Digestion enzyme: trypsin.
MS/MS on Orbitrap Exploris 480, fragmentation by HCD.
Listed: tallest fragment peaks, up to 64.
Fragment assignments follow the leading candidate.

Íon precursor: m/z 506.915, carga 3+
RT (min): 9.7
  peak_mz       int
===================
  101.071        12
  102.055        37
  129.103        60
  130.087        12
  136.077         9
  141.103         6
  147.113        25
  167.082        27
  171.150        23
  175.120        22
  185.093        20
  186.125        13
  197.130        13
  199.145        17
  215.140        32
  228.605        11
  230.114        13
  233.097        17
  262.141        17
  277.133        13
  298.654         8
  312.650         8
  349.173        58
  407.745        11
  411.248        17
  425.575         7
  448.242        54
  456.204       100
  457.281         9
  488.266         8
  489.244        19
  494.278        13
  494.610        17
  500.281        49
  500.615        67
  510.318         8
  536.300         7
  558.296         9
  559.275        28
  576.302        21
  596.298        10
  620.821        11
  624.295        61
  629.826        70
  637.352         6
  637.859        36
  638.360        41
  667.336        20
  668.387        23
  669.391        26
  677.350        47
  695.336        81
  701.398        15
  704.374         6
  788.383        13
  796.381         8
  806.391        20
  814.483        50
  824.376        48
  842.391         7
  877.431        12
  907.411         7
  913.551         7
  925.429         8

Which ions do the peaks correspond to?
147.11 (y1) | 262.14 (y2) | 349.17 (y3) | 448.24 (y4) | 576.30 (y5) | 677.35 (y6) | 806.39 (y7) | 877.43 (y8) | 629.83 (y12²⁺) | 842.39 (b8) | 129.10 (y1-H2O) | 130.09 (y1-NH3) | 558.30 (y5-H2O) | 559.28 (y5-NH3) | 788.38 (y7-H2O) | 620.82 (y12-H2O²⁺) | 456.20 (b4-H2O) | 228.61 (b4-H2O²⁺) | 277.13 (b5-H2O²⁺) | 624.30 (b6-H2O) | 312.65 (b6-H2O²⁺) | 824.38 (b8-H2O) | 925.43 (b9-H2O) | 102.06 (a1) | 233.10 (a2) | 230.11 (int TQ) | 101.07 (immonium Q)

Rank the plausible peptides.
EMGRPAAETQVSDK [very high]

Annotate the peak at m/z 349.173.
The signal at m/z 349.173 is annotated y3: the last 3 residues (SDK), charge 1+.